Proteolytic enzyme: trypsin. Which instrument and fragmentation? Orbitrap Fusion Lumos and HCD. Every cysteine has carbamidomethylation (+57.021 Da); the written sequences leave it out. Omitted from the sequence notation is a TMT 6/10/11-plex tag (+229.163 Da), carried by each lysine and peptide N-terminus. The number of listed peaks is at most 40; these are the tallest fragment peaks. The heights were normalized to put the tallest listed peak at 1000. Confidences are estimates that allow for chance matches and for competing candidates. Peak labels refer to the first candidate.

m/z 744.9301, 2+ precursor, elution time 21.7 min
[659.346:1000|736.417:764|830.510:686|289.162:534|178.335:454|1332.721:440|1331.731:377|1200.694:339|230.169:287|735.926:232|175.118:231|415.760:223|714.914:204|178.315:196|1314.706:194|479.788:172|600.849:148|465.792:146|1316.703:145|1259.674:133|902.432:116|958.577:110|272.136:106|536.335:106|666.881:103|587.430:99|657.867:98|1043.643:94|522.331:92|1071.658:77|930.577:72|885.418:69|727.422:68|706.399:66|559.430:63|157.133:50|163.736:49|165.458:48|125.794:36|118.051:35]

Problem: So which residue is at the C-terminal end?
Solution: Arginine, R.

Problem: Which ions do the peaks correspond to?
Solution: 659.35 (y6+), 736.42 (precursor-NH3++), 830.51 (b3+), 289.16 (y2+), 1200.69 (b7+), 230.17 (cleaved tag), 735.93 (precursor-H2O++), 175.12 (y1+), 479.79 (b5++), 600.85 (b7++), 902.43 (y8+), 958.58 (b5+), 272.14 (y2-NH3+), 536.34 (b6++), 587.43 (b1+), 657.87 (b8++), 1071.66 (b6+), 930.58 (a5+), 885.42 (y8-NH3+), 559.43 (a1+)

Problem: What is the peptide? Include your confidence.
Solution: KQDGAIENR [high]

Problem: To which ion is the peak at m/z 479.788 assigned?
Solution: At m/z 479.788 the ion is b5++, which denotes the first 5 residues (KQDGA), charge 2+.